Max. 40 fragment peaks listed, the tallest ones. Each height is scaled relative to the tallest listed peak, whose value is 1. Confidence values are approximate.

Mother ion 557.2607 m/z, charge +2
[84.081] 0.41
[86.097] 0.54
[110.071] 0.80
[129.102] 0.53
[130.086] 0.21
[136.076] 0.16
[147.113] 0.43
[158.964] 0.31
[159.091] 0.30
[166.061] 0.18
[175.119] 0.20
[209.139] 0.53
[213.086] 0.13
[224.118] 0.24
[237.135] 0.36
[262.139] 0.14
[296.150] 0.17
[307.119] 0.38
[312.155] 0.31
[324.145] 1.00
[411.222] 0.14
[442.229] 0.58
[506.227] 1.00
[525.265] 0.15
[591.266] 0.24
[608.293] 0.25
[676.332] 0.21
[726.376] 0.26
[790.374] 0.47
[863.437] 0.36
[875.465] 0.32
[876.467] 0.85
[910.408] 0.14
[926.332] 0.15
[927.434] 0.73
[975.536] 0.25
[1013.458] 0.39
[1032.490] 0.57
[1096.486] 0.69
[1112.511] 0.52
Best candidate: WHNGIPM[Oxidation]DK
Assignment confidence: firm, 99%
Modifications: oxidation on M7
Formula: C49H72N14O14S
Precursor mass error: -0.4 ppm
Intensity explained: 56%
Cleavages seen: 6 of 8
Source protein: Peptide/opine/nickel ABC uptake transporter, substrate-binding protein (NVIE_016160, A0A060HK31)
Location: 499-507
Measured neutral mass: 1112.507 Da
Marked peaks:
[84.081] 0.41 [immonium K-NH3]
[86.097] 0.54 [immonium L/I]
[110.071] 0.80 [immonium H]
[129.102] 0.53 [y1-H2O+]
[130.086] 0.21 [y1-NH3+]
[136.076] 0.16 [unassigned]
[147.113] 0.43 [y1+]
[158.964] 0.31 [unassigned]
[159.091] 0.30 [immonium W]
[166.061] 0.18 [unassigned]
[175.119] 0.20 [unassigned]
[209.139] 0.53 [unassigned]
[213.086] 0.13 [unassigned]
[224.118] 0.24 [unassigned]
[237.135] 0.36 [unassigned]
[262.139] 0.14 [y2+]
[296.150] 0.17 [a2+]
[307.119] 0.38 [unassigned]
[312.155] 0.31 [unassigned]
[324.145] 1.00 [b2+]
[411.222] 0.14 [unassigned]
[442.229] 0.58 [y4-CH4SO+]
[506.227] 1.00 [y4+]
[525.265] 0.15 [unassigned]
[591.266] 0.24 [b5-NH3+]
[608.293] 0.25 [b5+]
[676.332] 0.21 [y6+]
[726.376] 0.26 [y7-CH4SO+]
[790.374] 0.47 [y7+]
[863.437] 0.36 [y8-CH4SO+]
[875.465] 0.32 [unassigned]
[876.467] 0.85 [unassigned]
[910.408] 0.14 [y8-NH3+]
[926.332] 0.15 [unassigned]
[927.434] 0.73 [y8+]
[975.536] 0.25 [unassigned]
[1013.458] 0.39 [unassigned]
[1032.490] 0.57 [unassigned]
[1096.486] 0.69 [unassigned]
[1112.511] 0.52 [unassigned]

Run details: The biological source of the sample is Nitrososphaera viennensis EN76. Membrane fractions were isolated by ultracentrifugation, solubilised with DDM and separated by 3-12% BN-PAGE or 15% SDS-Tricine-PAGE. Gel bands were reduced, alkylated and digested with trypsin, chymotrypsin or GluC, then desalted on C18 StageTips. Analysis by nanoLC-MS/MS on a Q Exactive HF-X with HCD. Conditions of this sample: strain: EN76; material: membrane fraction; medium: freshwater medium with ammonium chloride and pyruvate; setting: continuous bioreactor culture; extract: n-dodecyl-beta-D-maltoside solubilised membrane proteins, gel bands. Peptides were produced with trypsin as the protease. Charge deconvolution was applied to those fragments whose charge was readable.